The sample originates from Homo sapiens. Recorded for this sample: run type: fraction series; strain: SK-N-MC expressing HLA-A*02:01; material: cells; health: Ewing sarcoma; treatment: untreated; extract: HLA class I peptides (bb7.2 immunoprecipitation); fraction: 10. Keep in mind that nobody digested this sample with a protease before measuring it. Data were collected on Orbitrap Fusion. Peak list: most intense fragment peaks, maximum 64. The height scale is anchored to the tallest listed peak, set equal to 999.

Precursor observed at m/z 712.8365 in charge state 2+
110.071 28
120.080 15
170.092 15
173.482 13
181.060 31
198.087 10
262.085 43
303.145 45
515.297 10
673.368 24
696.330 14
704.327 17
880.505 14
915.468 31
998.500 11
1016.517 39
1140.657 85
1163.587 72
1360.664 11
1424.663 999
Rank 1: NM(ox)FTNQGTVIHF
Posterior probability: 99%
Formula: C63H93N17O19S; Matched intensity: 88%; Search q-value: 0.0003; Source protein: Transcription factor BTF3 (BTF3, P20290); Measured neutral mass: 1423.658 Da
Fragment ions:
110.071 28 immonium H
120.080 15 immonium F
170.092 15 unassigned
173.482 13 unassigned
181.060 31 unassigned
198.087 10 b2-CH4SO
262.085 43 b2
303.145 45 y2
515.297 10 y4
673.368 24 y6
696.330 14 unassigned
704.327 17 p-NH3(2+)
880.505 14 unassigned
915.468 31 y8
998.500 11 y9-H2O
1016.517 39 y9
1140.657 85 unassigned
1163.587 72 y10
1360.664 11 unassigned
1424.663 999 p